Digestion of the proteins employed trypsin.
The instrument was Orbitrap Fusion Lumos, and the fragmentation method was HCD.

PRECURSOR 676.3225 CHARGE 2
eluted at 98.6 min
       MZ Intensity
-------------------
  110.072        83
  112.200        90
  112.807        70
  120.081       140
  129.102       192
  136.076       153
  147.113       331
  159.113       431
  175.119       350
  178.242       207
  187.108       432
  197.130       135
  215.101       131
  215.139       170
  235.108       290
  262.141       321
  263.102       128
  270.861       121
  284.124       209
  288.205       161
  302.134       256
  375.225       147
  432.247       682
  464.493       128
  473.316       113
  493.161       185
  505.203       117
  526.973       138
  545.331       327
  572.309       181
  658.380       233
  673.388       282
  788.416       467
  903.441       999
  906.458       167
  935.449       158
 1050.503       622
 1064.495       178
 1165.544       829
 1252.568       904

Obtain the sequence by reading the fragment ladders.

Precursor at m/z 676.3225 and 2+, hence neutral mass 1350.630 Da.

y fragments, read from the C-terminus, starting with one water and one proton (19.018):
y1 147.113: +128.095 = K
y2 262.141: +115.028 = D
y3 375.225: +113.084 = L/I
y4 432.247: +57.022 = G
y5 545.331: +113.084 = L/I
y6 673.388: +128.057 = Q
y7 788.416: +115.028 = D
y8 903.441: +115.025 = D
y9 1050.503: +147.062 = F
y10 1165.544: +115.041 = D
y11 1252.568: +87.024 = S
The gap from the last y ion to the whole peptide (MH+) is 99.07, which corresponds to V

With a proton (1.007) as the starting point, the b ladder from the N-terminus reads:
b2 187.108: +186.101 = possibly S + V
b3 302.134: +115.026 = D

The matched peptide is VSDFDDQIGLDK, calculated mass 1350.630 Da. The mass differences alone cannot distinguish L from I.

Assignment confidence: 99%
Fragment ions:
imm(F): 120.081
y1-H2O: 129.102
y1: 147.113
a2: 159.113
b2: 187.108
int DF-CO: 235.108
y2: 262.141
int DF: 263.102
b3-H2O: 284.124
b3: 302.134
y3: 375.225
y4: 432.247
y5: 545.331
y6: 673.388
y7: 788.416
y8: 903.441
y9: 1050.503
y10: 1165.544
y11: 1252.568